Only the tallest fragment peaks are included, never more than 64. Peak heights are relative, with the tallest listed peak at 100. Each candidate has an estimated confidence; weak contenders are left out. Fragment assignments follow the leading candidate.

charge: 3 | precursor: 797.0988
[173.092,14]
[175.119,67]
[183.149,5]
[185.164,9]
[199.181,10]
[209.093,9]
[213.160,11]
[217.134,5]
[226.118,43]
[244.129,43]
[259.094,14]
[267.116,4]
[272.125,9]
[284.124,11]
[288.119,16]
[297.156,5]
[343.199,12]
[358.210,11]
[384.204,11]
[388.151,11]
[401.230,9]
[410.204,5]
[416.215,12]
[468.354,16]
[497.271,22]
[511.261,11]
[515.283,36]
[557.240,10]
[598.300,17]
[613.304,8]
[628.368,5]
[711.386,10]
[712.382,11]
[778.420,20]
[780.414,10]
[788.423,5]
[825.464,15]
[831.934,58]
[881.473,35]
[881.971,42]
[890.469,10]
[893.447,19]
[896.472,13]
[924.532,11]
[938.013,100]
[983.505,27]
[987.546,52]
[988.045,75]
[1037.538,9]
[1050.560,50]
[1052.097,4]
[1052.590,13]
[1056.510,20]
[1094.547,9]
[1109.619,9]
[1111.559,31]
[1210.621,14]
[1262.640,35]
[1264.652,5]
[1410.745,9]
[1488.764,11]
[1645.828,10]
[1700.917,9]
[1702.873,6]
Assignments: y1 (175.119), y7 (788.423), y9 (1050.560), y11 (1262.640), y14 2+ (831.934), y15 2+ (881.473), y16 2+ (938.013), y17 2+ (987.546), b2 (173.092), b3 (288.119), b4 (416.215), b5 (515.283), b6 (628.368), y14-NH3 (1645.828), b5-H2O (497.271), int(VI-CO) (185.164), int(VI) (213.160), int(DK) (244.129), int(DKV) (343.199), int(PFR) (401.230), y15 2+ M+1 (881.971), y17 2+ M+1 (988.045)
Interpretation: TADKVIVPFRPDYVSQLAVDR
Match confidence: 0.99
Calculated mass: 2388.2801 Da | Precursor mass error: -2.3 ppm | Cleavages seen: 10 of 20 | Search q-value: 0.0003 | Precursor neutral mass: 2388.275 Da | Order not shown by the fragments: T1-A2, P8-R10, P11-D12, Y13-V14, S15-D20

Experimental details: Species sampled: Hyphomicrobium sp. MC8b. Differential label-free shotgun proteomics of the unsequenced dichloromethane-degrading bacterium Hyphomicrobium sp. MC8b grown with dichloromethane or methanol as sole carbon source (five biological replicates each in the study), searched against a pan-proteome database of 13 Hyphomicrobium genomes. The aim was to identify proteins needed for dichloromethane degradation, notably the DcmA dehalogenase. Sample details: strain: MC8b; material: cells; medium: mineral minimal medium; time: exponential phase; genome: PRJEB40967. Digestion of the proteins employed trypsin. MS used: Q Exactive HF.